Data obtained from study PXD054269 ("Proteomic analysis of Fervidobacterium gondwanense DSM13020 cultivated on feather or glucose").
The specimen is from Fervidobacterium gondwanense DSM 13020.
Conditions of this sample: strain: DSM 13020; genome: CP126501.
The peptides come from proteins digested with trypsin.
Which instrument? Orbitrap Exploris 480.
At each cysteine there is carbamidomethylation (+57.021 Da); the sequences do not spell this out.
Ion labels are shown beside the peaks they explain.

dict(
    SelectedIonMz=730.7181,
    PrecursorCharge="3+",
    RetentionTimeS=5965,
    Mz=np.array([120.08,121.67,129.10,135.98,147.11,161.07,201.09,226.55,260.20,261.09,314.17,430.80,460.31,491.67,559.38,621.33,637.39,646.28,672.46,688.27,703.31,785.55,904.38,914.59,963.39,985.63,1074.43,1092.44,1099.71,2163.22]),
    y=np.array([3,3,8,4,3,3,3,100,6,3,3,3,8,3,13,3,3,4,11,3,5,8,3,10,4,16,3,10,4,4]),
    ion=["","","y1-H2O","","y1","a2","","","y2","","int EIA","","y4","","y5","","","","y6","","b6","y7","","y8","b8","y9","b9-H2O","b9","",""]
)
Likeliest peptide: GMKEEQMEEIAELIVTVLK
Confidence in the match: 99%
Mods: none
Molecular formula: C95H164N22O32S2
Error: +0.1 ppm
Backbone bonds with an ion: 11 of 18
Organism: Fervidobacterium gondwanense
Precursor neutral mass: 2189.132 Da
Order taken from the database: G1-Q6, M7-E8, T16-V17